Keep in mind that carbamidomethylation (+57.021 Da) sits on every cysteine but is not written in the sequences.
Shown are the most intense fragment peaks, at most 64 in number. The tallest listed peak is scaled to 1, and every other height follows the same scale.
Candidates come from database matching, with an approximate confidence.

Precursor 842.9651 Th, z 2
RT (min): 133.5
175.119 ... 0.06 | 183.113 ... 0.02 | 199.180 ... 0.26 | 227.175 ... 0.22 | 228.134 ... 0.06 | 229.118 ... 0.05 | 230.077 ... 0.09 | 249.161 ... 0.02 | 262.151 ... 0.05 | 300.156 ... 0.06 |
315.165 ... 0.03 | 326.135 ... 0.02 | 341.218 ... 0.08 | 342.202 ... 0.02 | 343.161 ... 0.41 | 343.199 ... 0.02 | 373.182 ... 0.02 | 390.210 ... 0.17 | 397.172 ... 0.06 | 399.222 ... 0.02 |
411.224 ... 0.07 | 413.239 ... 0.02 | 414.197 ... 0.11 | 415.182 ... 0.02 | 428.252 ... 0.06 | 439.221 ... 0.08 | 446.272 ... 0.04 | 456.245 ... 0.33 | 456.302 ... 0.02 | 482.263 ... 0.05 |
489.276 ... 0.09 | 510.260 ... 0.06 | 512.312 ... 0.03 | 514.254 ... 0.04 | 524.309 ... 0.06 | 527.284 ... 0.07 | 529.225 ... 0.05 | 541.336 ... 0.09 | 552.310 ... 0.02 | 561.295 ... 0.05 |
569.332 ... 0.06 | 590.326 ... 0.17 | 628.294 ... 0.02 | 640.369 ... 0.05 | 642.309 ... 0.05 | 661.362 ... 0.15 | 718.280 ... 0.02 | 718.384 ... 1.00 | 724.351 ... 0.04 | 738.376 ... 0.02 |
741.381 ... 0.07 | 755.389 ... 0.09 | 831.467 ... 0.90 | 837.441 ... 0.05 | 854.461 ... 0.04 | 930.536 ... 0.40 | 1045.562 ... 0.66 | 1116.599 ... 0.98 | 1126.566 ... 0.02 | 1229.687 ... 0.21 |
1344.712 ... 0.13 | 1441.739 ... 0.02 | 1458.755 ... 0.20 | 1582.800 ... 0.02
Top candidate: ILNDLADVLGATVGASR [very high]
PTMs: none | Precursor mass error: +0.1 ppm | Share of listed intensity explained: 88% | Taxon: Bdellovibrio bacteriovorus | Order not shown by the fragments: G14-A15
Annotation: y1 at 175.119; a2 at 199.180; b2 at 227.175; internal-LN at 228.134; internal-DL at 229.118; internal-ND at 230.077; y2 at 262.151; internal-DLA at 300.156; internal-VGAS at 315.165; b3 at 341.218; internal-LND at 343.161; internal-LGAT at 343.199; y4-NH3 at 373.182; y4 at 390.210; internal-LADV at 399.222; internal-NDLA at 414.197; internal-DLAD at 415.182; a4 at 428.252; b4-NH3 at 439.221; b4 at 456.245; y5 at 489.276; a5 at 541.336; b5 at 569.332; y6 at 590.326; b6 at 640.369; y7 at 661.362; y8 at 718.384; b7 at 755.389; y9 at 831.467; b8-NH3 at 837.441; b8 at 854.461; y10 at 930.536; y11 at 1045.562; y12 at 1116.599; y13 at 1229.687; y14 at 1344.712; y15-NH3 at 1441.739; y15 at 1458.755

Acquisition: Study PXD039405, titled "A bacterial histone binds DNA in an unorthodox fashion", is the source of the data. Experimental condition: organism: Bdellovibrio bacteriovorus; material: cells; extract: whole cell extract; method: Q Exactive, HCD, 120 min gradient. Proteins were digested with trypsin. Fragmentation = HCD.